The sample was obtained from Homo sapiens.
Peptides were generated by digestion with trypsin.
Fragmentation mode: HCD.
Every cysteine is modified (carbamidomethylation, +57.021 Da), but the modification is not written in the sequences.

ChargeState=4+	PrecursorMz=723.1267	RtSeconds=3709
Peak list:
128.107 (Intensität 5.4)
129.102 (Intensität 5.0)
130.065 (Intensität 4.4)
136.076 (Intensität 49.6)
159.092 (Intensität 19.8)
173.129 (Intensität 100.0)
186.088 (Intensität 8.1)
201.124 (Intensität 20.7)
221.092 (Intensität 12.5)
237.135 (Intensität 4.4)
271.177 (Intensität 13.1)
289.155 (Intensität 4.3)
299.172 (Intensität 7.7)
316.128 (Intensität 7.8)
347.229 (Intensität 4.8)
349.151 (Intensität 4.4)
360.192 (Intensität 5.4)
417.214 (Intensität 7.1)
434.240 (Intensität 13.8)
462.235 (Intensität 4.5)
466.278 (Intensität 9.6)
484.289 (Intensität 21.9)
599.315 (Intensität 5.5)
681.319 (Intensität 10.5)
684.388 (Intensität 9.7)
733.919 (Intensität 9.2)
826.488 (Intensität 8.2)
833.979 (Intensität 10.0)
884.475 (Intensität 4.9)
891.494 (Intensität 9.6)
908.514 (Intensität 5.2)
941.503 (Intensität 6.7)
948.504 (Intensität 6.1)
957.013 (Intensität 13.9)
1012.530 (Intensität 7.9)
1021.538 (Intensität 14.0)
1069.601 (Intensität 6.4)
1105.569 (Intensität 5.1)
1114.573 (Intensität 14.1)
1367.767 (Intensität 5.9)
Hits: {"SLYGAGLWEMDSLVGQIKDKVDHTVK": "99%"}
Mods: none; Monoisotopic mass: 2888.4742 Da; Precursor mass error: +1.2 ppm; Protein: Arylsulfatase G (ARSG, Q96EG1); Position in protein: 267-292; Measured neutral mass: 2888.478 Da
Peak identities: 129.102 is y1-H2O+, 136.076 is Imm-Y, 159.092 is Imm-W, 173.129 is a2+, 186.088 is int. GQ, 201.124 is b2+, 221.092 is int. YG, 299.172 is int. GQI, 316.128 is int. WE, 347.229 is y3+, 349.151 is int. YGAG, 466.278 is y4-H2O+, 484.289 is y4+, 599.315 is y5+, 684.388 is y12++, 733.919 is y13++, 833.979 is y15++, 891.494 is y16++, 941.503 is y8+, 948.504 is y17-NH3++, 957.013 is y17++, 1012.530 is y18-H2O++, 1021.538 is y18++, 1069.601 is y9+, 1105.569 is y19-H2O++, 1114.573 is y19++, 1367.767 is y12+